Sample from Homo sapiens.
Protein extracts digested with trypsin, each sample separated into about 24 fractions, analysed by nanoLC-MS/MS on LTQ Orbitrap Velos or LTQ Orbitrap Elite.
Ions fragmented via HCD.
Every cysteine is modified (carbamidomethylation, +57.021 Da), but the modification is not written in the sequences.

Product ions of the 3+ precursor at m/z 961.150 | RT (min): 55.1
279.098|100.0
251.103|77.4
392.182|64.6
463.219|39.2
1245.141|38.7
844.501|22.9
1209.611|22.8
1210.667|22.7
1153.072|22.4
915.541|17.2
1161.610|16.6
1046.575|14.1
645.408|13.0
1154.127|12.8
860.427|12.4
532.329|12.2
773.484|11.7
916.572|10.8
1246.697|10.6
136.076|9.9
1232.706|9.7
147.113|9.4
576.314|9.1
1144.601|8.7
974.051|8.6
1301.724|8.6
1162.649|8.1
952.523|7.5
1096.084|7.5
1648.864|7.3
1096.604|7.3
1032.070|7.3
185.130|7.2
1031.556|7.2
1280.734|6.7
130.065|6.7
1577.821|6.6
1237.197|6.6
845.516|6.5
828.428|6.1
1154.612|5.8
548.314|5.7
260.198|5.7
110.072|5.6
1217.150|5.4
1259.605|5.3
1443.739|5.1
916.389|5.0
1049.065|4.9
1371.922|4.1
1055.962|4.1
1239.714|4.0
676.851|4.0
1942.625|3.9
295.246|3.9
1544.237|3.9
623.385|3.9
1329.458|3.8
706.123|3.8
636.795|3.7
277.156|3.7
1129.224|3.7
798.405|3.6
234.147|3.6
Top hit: DYIALNEDLRSWTAADMAAQITQRK as its M+1 isotope
Match probability: 90%
Modifications: none | Monoisotopic mass: 2879.4236 Da | Matched intensity: 64% | Precursor neutral mass: 2880.428 Da (M+1 peak)
What each peak is: 147.113 y1 +K, 532.329 y4 +TQR, 645.408 y5 +I, 844.501 y7 +AQ, 915.541 y8 +A, 1046.575 y9 +M, 1161.610 y10 +D, 1153.072 y20^2, 1209.611 y21^2 +L, 1245.141 y22^2 +A, 279.098 b2 +DY, 392.182 b3 +I, 463.219 b4 +A, 576.314 b5 +L, 860.427 b15^2, 251.103 a2, 548.314 a5, 185.130 int(IA), 277.156 int(YI), 136.076 imm. Y